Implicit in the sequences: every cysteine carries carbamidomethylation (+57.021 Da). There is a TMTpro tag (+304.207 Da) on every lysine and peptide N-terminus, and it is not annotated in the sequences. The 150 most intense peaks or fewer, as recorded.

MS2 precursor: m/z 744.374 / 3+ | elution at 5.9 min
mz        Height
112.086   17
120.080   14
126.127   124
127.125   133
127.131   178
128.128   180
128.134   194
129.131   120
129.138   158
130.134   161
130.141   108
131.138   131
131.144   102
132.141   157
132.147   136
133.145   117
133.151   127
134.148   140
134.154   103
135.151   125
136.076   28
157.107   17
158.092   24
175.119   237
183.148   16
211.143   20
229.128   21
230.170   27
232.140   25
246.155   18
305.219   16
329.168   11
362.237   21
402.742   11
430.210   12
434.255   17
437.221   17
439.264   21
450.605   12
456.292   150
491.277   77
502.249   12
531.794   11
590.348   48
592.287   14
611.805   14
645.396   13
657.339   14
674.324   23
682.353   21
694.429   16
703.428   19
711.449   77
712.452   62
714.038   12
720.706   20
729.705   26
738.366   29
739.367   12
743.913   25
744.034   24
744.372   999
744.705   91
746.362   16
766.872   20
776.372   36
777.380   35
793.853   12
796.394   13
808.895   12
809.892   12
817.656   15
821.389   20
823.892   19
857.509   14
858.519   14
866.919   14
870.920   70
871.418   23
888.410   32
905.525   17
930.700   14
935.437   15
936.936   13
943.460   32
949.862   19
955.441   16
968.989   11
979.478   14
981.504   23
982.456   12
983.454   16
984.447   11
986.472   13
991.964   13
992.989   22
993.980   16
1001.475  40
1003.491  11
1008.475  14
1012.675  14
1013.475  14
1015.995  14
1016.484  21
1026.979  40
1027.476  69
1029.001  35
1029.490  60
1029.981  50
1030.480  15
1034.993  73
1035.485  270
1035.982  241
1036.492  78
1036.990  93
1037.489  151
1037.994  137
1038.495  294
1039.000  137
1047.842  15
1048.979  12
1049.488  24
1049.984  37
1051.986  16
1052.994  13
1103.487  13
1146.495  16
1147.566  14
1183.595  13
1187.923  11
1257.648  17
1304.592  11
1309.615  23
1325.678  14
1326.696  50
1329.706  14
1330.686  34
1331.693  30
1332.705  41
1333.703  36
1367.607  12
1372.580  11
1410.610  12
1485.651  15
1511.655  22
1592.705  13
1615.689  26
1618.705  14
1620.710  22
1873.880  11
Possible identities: {"GEVITTYCPANNEPIAR with a sodium ion in place of a proton (+21.982 Da); the site is not settled": "90%"}
From protein: Alpha-aminoadipic semialdehyde dehydrogenase (ALDH7A1, P49419) | Position in protein: 63-79 | Organism: Homo sapiens | Neutral mass: 2230.100 Da
What each peak is: 112.09 imm. R-17; 126.13 reporter ion; 127.13 reporter ion; 127.13 reporter ion; 128.13 reporter ion; 128.13 reporter ion; 129.13 reporter ion; 129.14 reporter ion; 130.13 reporter ion; 130.14 reporter ion; 131.14 reporter ion; 131.14 reporter ion; 132.14 reporter ion; 132.15 reporter ion; 133.15 reporter ion; 133.15 reporter ion; 134.15 reporter ion; 134.15 reporter ion; 135.15 reporter ion; 136.08 imm. Y; 157.11 y1-18; 158.09 y1-17; 175.12 y1; 229.13 y2-17; 246.16 y2; 362.24 b1; 439.26 y4-17; 456.29 y4; 491.28 b2; 502.25 y9^2; 590.35 b3; 703.43 b4; 738.37 precursor-18^3; 744.37 precursor^3; 744.71 precursor^3 13C; 821.39 y14^2; 870.92 y15^2; 871.42 y15^2 13C; 905.53 b6; 935.44 y16^2; 986.47 y9-17; 1003.49 y9; 1146.50 y10-17; 1325.68 b9; 1410.61 y12-17; 1511.66 y13-17

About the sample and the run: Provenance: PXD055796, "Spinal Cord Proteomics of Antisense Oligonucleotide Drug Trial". The biological source of the sample is Homo sapiens. Sample details: run type: fraction series; material: spinal cord tissue; extract: high-pH reversed-phase peptide fraction; fraction: 62. enzyme=trypsin. Instrument used: Orbitrap Astral. Fragmentation used: HCD.